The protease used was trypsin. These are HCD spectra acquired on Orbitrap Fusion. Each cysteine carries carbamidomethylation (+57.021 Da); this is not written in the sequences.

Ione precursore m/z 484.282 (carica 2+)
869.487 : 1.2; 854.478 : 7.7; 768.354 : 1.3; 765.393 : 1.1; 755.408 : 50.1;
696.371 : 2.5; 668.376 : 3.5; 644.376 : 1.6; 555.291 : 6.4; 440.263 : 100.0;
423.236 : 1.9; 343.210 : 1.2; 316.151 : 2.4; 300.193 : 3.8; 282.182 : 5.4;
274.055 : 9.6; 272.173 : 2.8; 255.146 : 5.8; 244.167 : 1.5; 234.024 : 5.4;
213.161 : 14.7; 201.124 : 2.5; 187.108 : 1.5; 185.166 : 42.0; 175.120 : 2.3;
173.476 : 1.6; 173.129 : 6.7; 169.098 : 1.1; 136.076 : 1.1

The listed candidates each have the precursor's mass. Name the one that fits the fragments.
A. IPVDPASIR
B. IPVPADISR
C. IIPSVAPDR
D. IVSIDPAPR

D
b and y ions that find a matching peak: 2 for A, 2 for B, 2 for C and 10 for D.

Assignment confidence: 0.99
Peak assignments: int PA (169.098), int SI-CO (173.129), y1 (175.120), a2 (185.166), int VS (187.108), int SI (201.124), b2 (213.161), y2-NH3 (255.146), y2 (272.173), b3-H2O (282.182), b3 (300.193), int SID (316.151), y3 (343.210), y4-NH3 (423.236), y4 (440.263), y5 (555.291), y6 (668.376), y7 (755.408), y8 (854.478)